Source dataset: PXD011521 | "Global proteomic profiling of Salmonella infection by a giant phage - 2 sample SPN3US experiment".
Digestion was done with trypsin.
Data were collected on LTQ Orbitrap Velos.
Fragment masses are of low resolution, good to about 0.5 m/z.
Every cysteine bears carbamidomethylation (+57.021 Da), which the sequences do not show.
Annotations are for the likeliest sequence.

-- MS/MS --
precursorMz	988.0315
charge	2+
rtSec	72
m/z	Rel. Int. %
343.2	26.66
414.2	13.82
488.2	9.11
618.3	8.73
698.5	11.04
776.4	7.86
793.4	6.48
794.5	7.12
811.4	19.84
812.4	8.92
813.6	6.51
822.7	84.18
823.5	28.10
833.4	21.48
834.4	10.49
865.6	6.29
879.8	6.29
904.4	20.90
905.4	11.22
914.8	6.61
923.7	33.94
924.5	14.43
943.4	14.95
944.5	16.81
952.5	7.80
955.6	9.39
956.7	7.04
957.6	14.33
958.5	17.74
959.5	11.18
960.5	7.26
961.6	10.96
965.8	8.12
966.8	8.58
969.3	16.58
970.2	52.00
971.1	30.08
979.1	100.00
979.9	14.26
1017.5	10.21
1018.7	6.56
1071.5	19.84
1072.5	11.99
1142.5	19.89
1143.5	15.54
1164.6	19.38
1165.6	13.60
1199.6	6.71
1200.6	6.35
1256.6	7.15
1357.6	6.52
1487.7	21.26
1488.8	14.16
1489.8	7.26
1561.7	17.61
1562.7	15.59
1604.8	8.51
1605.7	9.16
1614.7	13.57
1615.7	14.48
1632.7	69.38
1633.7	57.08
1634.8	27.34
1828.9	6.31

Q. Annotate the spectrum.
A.
  343.2 y3
  414.2 y4
  618.3 y6
  776.4 y8
  833.4 y9
  904.4 y10
  1017.5 y11
  1164.6 y12
  1487.7 y15
  822.7 y16(2+)
  923.7 y18(2+)
  488.2 b4
  698.5 b6
  811.4 b7
  958.5 b8
  1071.5 b9
  1142.5 b10
  1199.6 b11
  1256.6 b12
  1357.6 b13
  1561.7 b15
  1632.7 b16
  865.6 b17(2+)
  793.4 b7-H2O
  794.5 b7-NH3
  1614.7 b16-H2O
  1604.8 a16
  979.1 parent-H2O(2+)
  812.4 b7+i
  834.4 y9+i
  905.4 y10+i
  959.5 b8+i
  1018.7 y11+i
  1072.5 b9+i
  1143.5 b10+i
  1165.6 y12+i
  1200.6 b11+i
  1488.8 y15+i
  1562.7 b15+i
  1633.7 b16+i

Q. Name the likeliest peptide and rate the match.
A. ESDRPIIFLAGGTGFAPVK
Match confidence: 99%
Runners-up: n/a

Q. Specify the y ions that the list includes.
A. y3, y4, y6, y8, y9, y10, y11, y12, y15, y16 and y18.